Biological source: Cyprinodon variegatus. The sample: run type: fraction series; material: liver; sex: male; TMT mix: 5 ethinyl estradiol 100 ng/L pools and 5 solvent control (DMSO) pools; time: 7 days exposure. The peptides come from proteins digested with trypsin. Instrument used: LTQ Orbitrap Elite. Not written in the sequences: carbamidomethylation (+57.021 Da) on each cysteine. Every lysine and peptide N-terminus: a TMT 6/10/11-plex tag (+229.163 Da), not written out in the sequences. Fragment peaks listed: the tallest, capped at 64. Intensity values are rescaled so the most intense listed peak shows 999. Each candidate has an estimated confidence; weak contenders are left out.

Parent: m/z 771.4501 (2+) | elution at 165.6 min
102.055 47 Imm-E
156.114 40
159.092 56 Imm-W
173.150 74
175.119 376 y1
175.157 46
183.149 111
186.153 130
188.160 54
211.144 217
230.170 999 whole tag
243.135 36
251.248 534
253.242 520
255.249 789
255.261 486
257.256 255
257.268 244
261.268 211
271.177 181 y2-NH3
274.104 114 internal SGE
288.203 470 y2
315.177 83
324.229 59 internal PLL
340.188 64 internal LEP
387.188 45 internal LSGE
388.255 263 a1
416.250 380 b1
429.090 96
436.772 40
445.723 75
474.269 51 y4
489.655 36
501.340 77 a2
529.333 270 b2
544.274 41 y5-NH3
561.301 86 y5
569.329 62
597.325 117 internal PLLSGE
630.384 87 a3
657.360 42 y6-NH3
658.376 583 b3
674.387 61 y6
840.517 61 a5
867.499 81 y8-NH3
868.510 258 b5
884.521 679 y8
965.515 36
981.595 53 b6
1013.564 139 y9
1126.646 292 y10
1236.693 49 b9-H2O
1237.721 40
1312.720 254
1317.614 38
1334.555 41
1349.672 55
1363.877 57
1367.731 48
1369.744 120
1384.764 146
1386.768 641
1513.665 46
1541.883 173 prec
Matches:
1) WLEPLLSGEIR 0.99
Modifications: only the fixed ones
Chemical formula: C69[13C]4H117N16[15N]O19
Monoisotopic mass: 1540.8816 Da
Bonds covered: 8 of 10
Stretches of unproven order: P4-L5, G8-E9